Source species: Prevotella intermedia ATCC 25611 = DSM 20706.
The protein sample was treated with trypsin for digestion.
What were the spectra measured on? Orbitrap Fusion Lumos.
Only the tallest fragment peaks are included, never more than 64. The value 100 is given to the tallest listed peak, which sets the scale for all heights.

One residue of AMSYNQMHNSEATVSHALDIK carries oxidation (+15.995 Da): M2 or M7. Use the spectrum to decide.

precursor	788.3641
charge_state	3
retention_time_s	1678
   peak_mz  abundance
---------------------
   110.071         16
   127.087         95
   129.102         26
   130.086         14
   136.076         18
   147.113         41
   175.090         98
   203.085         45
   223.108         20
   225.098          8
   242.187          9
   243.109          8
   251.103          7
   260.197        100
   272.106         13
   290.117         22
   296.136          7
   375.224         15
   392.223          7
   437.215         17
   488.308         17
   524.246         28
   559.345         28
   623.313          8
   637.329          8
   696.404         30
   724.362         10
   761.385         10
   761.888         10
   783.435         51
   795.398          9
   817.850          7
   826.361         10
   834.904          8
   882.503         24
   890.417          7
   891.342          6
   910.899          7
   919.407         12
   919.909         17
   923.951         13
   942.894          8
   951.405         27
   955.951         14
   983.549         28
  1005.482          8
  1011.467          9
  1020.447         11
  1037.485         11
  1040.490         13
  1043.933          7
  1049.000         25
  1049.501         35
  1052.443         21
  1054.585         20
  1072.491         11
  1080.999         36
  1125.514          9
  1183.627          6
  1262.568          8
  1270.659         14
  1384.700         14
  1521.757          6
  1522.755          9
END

Judged by b2 at 203.085, b3 at 290.117 and y19²⁺ at 1080.999, the fit is to M7 and not to M2. It is on M7, making the peptide AMSYNQM[Oxidation]HNSEATVSHALDIK.

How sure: high, 99%
Peak labels:
immonium H: 110.07
y1-H2O: 129.10
y1-NH3: 130.09
immonium Y: 136.08
y1: 147.11
a2: 175.09
b2: 203.09
int(SY-CO): 223.11
int(SH): 225.10
y2-H2O: 242.19
int(NQ): 243.11
int(SY): 251.10
y2: 260.20
b3-H2O: 272.11
b3: 290.12
int(SHA): 296.14
y3: 375.22
y7²⁺: 392.22
int(HALD): 437.22
y4: 488.31
y5: 559.35
y6: 696.40
y14²⁺: 761.39
y14²⁺+i: 761.89
y7: 783.44
y15²⁺: 834.90
y8: 882.50
y16-NH3²⁺: 890.42
y17-CH4SO²⁺: 923.95
y17²⁺: 955.95
y9: 983.55
y18-CH4SO²⁺: 1005.48
y18²⁺: 1037.49
b19-NH3²⁺: 1043.93
y19-CH4SO²⁺: 1049.00
y19-CH4SO²⁺+i: 1049.50
b19²⁺: 1052.44
y10: 1054.59
y19-NH3²⁺: 1072.49
y19²⁺: 1081.00
y11: 1183.63
y12: 1270.66
y13: 1384.70
y14: 1521.76
y14+i: 1522.76